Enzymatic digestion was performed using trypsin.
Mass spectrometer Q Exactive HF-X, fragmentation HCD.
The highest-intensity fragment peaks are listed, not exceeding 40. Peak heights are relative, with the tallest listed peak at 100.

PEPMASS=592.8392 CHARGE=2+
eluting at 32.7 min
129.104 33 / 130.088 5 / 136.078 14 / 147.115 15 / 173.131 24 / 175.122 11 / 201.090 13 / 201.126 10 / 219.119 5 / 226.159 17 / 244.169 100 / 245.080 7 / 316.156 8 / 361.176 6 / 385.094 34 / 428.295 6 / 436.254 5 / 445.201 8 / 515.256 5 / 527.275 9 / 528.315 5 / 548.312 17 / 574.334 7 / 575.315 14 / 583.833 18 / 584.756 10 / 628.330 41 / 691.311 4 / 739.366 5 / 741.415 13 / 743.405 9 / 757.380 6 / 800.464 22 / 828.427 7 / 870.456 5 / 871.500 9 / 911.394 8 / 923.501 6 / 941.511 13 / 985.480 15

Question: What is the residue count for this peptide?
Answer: 11 residues in total.

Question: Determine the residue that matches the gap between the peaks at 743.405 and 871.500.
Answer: The spacing of 128.095 matches lysine (K), whose residue mass is 128.095.

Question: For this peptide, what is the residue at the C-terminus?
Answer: Residue: lysine (K).

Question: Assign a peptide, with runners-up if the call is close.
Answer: EAIKEADAIPK
Assignment confidence: confident
Other candidates: none close

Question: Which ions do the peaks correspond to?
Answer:
ion	m/z
y(1)-18	129.104
y(1)-17	130.088
y(1)	147.115
b(2)	201.090
y(2)-18	226.159
y(2)	244.169
y(4)	428.295
y(8)^2	436.254
y(10)^2	528.315
precursor-18^2	583.833
b(7)-18	739.366
y(7)	743.405
b(7)	757.380
b(8)	828.427
y(8)	871.500
b(9)-18	923.501
b(9)	941.511
Looks chimeric with: SLDEITGTGHR (2+), giving y(1) 175.122, b(2) 201.126, b(3) 316.156, b(4) 445.201, y(5) 527.275, y(7) 741.415, y(8) 870.456, y(9) 985.480